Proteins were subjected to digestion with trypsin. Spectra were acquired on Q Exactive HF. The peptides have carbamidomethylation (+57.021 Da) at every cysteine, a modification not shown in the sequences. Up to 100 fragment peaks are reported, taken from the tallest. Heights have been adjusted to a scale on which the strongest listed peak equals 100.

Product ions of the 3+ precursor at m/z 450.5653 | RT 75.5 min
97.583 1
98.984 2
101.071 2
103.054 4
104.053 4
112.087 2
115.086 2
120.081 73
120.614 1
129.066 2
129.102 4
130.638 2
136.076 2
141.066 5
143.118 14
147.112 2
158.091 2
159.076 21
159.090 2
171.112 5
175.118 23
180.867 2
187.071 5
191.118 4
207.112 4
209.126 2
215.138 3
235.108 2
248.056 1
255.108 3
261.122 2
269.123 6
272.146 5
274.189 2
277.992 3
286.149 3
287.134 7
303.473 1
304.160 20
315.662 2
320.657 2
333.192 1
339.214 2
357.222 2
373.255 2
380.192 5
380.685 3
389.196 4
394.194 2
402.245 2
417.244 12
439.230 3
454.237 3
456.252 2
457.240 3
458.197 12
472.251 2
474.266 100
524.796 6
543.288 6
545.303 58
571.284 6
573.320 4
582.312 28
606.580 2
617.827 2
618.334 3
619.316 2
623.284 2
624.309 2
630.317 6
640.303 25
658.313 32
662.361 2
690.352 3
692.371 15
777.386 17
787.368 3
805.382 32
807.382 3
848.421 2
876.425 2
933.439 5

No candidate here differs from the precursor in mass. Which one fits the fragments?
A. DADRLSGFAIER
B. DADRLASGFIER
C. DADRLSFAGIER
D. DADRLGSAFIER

DADRLSFAGIER, candidate C.

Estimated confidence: 99%
Labelled peaks:
AG-CO internal	101.071
R-NH3 immonium	112.087
F immonium	120.081
AG internal	129.066
GI-CO internal	143.118
y1-NH3	158.091
a2	159.076
GI internal	171.112
y1	175.118
b2	187.071
SF-CO internal	207.112
y3^2	209.126
SF internal	235.108
y2-H2O	286.149
y2-NH3	287.134
y2	304.160
b6-H2O^2	320.657
RLS-H2O internal	339.214
RLS internal	357.222
b7-H2O^2	394.194
y3	417.244
y4-H2O	456.252
y4-NH3	457.240
b4	458.197
DRLS internal	472.251
y4	474.266
y9^2	524.796
a5	543.288
y5	545.303
b5	571.284
y10^2	582.312
y11^2	617.827
y11^2+i	618.334
a6	630.317
b6-H2O	640.303
b6	658.313
y6	692.371
a7	777.386
b7-H2O	787.368
b7	805.382
a8	848.421
b8	876.425
b9	933.439